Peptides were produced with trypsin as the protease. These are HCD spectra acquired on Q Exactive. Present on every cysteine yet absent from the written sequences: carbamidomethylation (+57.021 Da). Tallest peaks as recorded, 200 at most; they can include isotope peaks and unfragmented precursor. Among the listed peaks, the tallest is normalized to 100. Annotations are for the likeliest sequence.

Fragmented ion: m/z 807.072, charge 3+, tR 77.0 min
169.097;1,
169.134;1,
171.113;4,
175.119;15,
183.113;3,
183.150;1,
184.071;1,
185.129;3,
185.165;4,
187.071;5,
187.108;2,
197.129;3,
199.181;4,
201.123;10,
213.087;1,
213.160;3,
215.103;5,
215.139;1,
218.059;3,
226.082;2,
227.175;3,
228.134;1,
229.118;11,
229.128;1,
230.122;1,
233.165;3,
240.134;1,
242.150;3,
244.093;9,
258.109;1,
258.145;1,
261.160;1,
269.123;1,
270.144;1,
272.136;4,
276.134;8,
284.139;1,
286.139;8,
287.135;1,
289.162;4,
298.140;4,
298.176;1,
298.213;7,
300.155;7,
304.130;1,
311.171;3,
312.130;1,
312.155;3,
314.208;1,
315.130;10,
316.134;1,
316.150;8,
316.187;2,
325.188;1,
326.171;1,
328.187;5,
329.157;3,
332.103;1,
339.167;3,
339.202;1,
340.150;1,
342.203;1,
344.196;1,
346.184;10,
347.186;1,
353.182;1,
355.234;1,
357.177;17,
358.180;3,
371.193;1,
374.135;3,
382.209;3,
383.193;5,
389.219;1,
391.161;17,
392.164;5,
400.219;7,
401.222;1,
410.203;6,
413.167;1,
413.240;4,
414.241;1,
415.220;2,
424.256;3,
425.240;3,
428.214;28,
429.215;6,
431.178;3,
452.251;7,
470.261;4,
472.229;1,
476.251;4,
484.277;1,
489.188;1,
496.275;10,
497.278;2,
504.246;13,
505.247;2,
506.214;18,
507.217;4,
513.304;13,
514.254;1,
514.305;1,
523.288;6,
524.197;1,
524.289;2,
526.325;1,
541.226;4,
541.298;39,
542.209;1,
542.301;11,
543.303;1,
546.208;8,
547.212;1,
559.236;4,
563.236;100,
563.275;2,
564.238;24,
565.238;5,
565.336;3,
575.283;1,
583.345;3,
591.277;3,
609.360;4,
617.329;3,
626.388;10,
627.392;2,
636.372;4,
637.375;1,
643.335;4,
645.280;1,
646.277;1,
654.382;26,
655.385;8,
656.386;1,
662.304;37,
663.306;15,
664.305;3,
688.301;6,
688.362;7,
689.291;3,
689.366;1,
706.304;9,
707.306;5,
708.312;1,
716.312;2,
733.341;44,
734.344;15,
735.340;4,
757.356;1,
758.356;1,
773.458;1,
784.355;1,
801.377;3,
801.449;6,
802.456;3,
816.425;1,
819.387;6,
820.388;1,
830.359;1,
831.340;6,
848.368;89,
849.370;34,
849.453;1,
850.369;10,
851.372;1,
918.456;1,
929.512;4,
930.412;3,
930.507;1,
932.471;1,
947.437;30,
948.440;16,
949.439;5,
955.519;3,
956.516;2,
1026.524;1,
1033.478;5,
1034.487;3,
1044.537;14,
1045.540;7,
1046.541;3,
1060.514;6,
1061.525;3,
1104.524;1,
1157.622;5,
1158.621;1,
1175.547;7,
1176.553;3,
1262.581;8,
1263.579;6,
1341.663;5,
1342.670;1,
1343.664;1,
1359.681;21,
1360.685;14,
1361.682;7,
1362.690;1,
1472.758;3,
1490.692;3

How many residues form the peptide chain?
23 residues in total.

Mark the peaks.
175.119 y1
289.162 y2
346.184 y3
506.214 y4
563.236 y5
662.304 y6
733.341 y7
848.368 y8
947.437 y9
1060.514 y10
1175.547 y11
1262.581 y12
1490.692 y14
171.113 b2
242.150 b3
357.177 b4
428.214 b5
541.298 b6
654.382 b7
801.449 b8
929.512 b9
1044.537 b10
1157.622 b11
1359.681 b13
1472.758 b14
272.136 y2-NH3
329.157 y3-NH3
489.188 y4-NH3
546.208 y5-NH3
645.280 y6-NH3
716.312 y7-NH3
830.359 y8-H2O
831.340 y8-NH3
930.412 y9-NH3
339.167 b4-H2O
410.203 b5-H2O
523.288 b6-H2O
636.372 b7-H2O
1026.524 b10-H2O
1341.663 b13-H2O
400.219 a5
513.304 a6
626.388 a7
773.458 a8
183.113 internal-LS-H2O
185.129 internal-AL
185.165 internal-LV-CO
187.071 internal-AD
187.108 internal-VD-CO
199.181 internal-LI-CO
201.123 internal-LS
213.160 internal-LV
215.103 internal-VD
218.059 internal-GC
227.175 internal-LI
228.134 internal-AVG
229.118 internal-DL
233.165 internal-IF-CO
244.093 internal-QD
258.109 internal-ADA
261.160 internal-IF
276.134 internal-FQ
286.139 internal-VDA
298.140 internal-DLS-H2O
298.213 internal-ALI
300.155 internal-DAL
315.130 internal-GADA
316.150 internal-DLS
328.187 internal-DLV
332.103 internal-CGN
371.193 internal-ADAL
389.219 internal-IFQ
391.161 internal-FQD
413.240 internal-DALI
415.220 internal-SDLV
431.178 internal-DLSD
504.246 internal-IFQD
230.122 internal-DL isotope
316.134 internal-GADA isotope
347.186 y3 isotope
358.180 b4 isotope
392.164 internal-FQD isotope
401.222 a5 isotope
414.241 internal-DALI isotope
429.215 b5 isotope
505.247 internal-IFQD isotope
507.217 y4 isotope
514.305 a6 isotope
524.289 b6-H2O isotope
542.301 b6 isotope
543.303 b6 2nd isotope
547.212 y5-NH3 isotope
564.238 y5 isotope
565.238 y5 2nd isotope
627.392 a7 isotope
637.375 b7-H2O isotope
646.277 y6-NH3 isotope
655.385 b7 isotope
656.386 b7 2nd isotope
663.306 y6 isotope
664.305 y6 2nd isotope
734.344 y7 isotope
802.456 b8 isotope
849.370 y8 isotope
850.369 y8 2nd isotope
851.372 y8 3rd isotope
930.507 b9 isotope
948.440 y9 isotope
949.439 y9 2nd isotope
1045.540 b10 isotope
1046.541 b10 2nd isotope
1061.525 y10 isotope
1158.621 b11 isotope
1176.553 y11 isotope
1263.579 y12 isotope
1342.670 b13-H2O isotope
1343.664 b13-H2O 2nd isotope
1360.685 b13 isotope
1361.682 b13 2nd isotope
1362.690 b13 3rd isotope

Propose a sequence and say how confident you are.
IGADALIFQDLSDLVDAVGCGNR, probability 99%

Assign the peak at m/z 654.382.
m/z 654.382 is due to b7, that is, the first 7 residues (IGADALI), charge 1+.

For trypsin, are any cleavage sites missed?
None.